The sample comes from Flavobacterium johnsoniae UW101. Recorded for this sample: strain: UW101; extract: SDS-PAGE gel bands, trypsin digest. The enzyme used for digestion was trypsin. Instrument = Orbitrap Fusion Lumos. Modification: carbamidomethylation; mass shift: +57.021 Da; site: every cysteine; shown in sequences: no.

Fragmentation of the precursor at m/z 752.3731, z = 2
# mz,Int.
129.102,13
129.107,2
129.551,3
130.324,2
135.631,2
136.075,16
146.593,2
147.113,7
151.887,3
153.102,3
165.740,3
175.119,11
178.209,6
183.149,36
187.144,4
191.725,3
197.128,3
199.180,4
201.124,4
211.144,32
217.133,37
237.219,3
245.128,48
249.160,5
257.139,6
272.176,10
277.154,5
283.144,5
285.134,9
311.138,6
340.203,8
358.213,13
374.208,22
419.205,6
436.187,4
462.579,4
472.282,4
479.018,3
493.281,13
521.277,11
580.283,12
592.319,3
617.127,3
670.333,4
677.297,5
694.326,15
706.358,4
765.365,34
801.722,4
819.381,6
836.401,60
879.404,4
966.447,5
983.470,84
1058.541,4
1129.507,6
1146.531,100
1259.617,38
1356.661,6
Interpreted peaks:
136.08  Y immonium
175.12  y_1
183.15  int. PI-CO
211.14  int. PI
217.13  a_2
245.13  b_2
249.16  int. IY-CO
277.15  int. IY
283.14  int. YF-CO
311.14  int. YF
340.20  b_3-H2O
358.21  b_3
374.21  int. PIY
419.21  y_3-NH3
493.28  a_4
521.28  b_4
580.28  y_5
677.30  y_6-NH3
694.33  y_6
765.37  y_7
819.38  y_8-NH3
836.40  y_8
966.45  y_9-NH3
983.47  y_9
1129.51  y_10-NH3
1146.53  y_10
1259.62  y_11
1356.66  y_12
Rank 1: FPIYFAANGSNFR, probability 0.99
Modified residues: none
Chemical formula: C72H98N18O18
Theoretical neutral mass: 1502.7306 Da
Bonds covered: 9 of 12
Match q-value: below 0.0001
Source protein: RagB/SusD domain protein (Fjoh_4672, A5FAV5)
Species: Flavobacterium johnsoniae